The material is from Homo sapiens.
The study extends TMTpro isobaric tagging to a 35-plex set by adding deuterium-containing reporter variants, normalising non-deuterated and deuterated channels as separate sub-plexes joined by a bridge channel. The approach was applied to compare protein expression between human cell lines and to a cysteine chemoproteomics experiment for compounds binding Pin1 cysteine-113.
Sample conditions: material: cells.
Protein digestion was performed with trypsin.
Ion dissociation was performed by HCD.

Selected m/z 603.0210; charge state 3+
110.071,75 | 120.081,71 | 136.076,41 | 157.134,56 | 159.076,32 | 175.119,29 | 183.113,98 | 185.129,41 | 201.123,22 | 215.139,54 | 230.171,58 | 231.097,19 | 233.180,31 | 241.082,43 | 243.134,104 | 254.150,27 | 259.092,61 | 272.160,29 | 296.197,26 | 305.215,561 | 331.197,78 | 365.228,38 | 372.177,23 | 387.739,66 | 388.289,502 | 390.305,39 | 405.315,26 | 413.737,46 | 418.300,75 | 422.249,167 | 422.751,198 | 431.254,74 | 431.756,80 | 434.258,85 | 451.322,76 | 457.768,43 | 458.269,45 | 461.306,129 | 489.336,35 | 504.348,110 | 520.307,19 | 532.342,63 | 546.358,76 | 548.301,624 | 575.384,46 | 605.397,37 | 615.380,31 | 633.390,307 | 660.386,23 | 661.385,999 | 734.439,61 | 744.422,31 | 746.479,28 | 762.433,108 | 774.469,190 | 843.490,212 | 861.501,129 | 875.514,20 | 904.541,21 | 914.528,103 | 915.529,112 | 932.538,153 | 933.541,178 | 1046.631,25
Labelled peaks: [(451.322, "y1"), (633.390, "y3"), (762.433, "y4"), (875.514, "y5"), (434.258, "b1"), (548.301, "b2"), (661.385, "b3"), (774.469, "b4"), (861.501, "b5"), (932.538, "b6"), (504.348, "y2-H2O"), (615.380, "y3-H2O"), (744.422, "y4-H2O"), (843.490, "b5-H2O"), (914.528, "b6-H2O"), (520.307, "a2"), (746.479, "a4"), (904.541, "a6"), (157.134, "internal-AL-CO"), (159.076, "internal-SA"), (183.113, "internal-IS-H2O"), (185.129, "internal-AL"), (201.123, "internal-IS"), (215.139, "internal-LE-CO"), (241.082, "internal-EE[Dehydrated]"), (243.134, "internal-LE"), (254.150, "internal-ISA-H2O"), (272.160, "internal-ISA"), (305.215, "tag ion"), (915.529, "b6-H2O isotope"), (933.541, "b6 isotope")]
Suggested sequence: [TMTpro]-ENLISALEE[Dehydrated]AK[TMTpro]
Reliability: 0.75